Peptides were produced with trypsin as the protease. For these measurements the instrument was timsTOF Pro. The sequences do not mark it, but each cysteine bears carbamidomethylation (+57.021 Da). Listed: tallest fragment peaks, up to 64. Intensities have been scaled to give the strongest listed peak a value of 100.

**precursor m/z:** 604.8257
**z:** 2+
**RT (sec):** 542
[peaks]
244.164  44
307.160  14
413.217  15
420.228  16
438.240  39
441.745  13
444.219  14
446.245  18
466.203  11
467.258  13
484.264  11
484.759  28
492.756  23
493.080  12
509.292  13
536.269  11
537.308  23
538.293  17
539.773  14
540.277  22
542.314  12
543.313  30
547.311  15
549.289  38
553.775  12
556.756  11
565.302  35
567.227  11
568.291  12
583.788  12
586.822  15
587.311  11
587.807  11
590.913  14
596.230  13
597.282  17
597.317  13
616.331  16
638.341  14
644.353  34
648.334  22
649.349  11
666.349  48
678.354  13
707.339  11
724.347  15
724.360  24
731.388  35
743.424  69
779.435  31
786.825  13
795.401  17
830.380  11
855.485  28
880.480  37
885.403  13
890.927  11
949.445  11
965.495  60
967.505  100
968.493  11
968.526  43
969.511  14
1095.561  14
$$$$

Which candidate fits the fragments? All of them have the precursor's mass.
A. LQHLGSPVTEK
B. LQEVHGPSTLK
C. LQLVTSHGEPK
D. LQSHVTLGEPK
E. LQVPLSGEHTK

Chosen: D (LQSHVTLGEPK). b and y ions matched: 4 for A, 3 for B, 6 for C, 12 for D and 3 for E.

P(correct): 99%
Peak assignments: 244.16 = y2, 543.31 = y5, 644.35 = y6, 743.42 = y7, 880.48 = y8, 967.51 = y9, 484.26 = y9^2+, 1095.56 = y10, 565.30 = b5, 666.35 = b6, 779.44 = b7, 965.50 = b9, 539.77 = y10-17^2+, 648.33 = b6-18, 537.31 = a5